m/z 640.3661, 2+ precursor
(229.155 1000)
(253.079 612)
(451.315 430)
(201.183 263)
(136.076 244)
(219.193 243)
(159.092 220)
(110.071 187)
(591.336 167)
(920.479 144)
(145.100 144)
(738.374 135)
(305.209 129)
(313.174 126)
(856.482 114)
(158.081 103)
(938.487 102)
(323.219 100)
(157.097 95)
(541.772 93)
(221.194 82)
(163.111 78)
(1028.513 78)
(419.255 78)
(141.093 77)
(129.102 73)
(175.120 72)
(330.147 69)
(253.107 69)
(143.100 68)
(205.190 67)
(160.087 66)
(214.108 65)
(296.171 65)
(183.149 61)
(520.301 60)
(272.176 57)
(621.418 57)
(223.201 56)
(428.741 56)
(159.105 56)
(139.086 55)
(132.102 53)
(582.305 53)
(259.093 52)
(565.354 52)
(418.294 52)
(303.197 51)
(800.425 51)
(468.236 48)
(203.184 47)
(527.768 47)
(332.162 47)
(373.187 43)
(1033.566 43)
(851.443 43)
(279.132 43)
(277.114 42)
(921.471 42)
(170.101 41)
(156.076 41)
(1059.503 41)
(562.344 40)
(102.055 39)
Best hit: (+304.21)-NTAM(+15.99)ISIPL
Confidence in the match: 99%
Error: +1.3 ppm; Explained intensity: 26%; Cleavages seen: 7 of 8; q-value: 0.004; Neutral mass: 1278.718 Da; Termini: one end was not made by the enzyme; Residues the ladder does not order: I5-S6
Peak assignments:
  132.102 y1
  229.155 y2
  332.162 int. AM(+15.99)I
  419.255 b1
  520.301 b2
  591.336 b3
  738.374 b4
  920.479 b6-H2O
  921.471 b6-NH3
  938.487 b6
  1033.566 b7-H2O

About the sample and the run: Species of origin: Penaeus vannamei. Sample conditions: material: hepatopancreas; treatment: white spot syndrome virus infection; time: 12 h post infection. The sample was digested using trypsin. Data acquired on Q Exactive HF.